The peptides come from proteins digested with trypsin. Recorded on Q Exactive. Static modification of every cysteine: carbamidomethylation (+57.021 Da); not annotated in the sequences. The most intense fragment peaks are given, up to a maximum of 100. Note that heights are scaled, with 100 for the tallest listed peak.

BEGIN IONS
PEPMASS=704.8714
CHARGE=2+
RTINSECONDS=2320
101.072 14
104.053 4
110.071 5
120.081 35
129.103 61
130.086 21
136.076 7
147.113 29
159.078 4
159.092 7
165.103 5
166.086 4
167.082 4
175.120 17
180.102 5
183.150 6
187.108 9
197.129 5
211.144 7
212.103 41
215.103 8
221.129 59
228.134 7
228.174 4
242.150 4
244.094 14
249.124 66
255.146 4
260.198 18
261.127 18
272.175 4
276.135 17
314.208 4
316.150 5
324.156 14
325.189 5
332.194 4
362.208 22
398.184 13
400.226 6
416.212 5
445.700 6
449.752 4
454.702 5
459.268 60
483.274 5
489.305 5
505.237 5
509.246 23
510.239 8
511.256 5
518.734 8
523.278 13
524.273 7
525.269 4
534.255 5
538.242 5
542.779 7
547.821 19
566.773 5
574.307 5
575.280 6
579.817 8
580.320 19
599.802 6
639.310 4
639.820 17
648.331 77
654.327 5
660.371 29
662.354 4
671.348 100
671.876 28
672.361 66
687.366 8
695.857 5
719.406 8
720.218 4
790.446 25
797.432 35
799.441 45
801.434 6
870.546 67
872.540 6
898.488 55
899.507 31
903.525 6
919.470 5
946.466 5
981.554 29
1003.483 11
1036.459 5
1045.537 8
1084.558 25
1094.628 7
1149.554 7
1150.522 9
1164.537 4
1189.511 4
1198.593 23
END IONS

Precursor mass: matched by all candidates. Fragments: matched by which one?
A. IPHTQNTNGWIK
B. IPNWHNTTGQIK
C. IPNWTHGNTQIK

It is C, IPNWTHGNTQIK.

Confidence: secure
Annotated peaks: 101.072 -> Q immonium; 110.071 -> H immonium; 129.103 -> y1-H2O; 130.086 -> y1-NH3; 147.113 -> y1; 159.092 -> W immonium; 183.150 -> a2; 211.144 -> b2; 260.198 -> y2; 325.189 -> b3; 398.184 -> internal-PNW; 489.305 -> y4; 511.256 -> b9 2+; 542.779 -> y9 2+; 566.773 -> b10-NH3 2+; 575.280 -> b10 2+; 599.802 -> y10 2+; 639.820 -> y11-NH3 2+; 648.331 -> y11 2+; 660.371 -> y6; 695.857 -> precursor-H2O 2+; 797.432 -> y7; 898.488 -> y8; 1003.483 -> b9-H2O; 1084.558 -> y9; 1149.554 -> b10; 1198.593 -> y10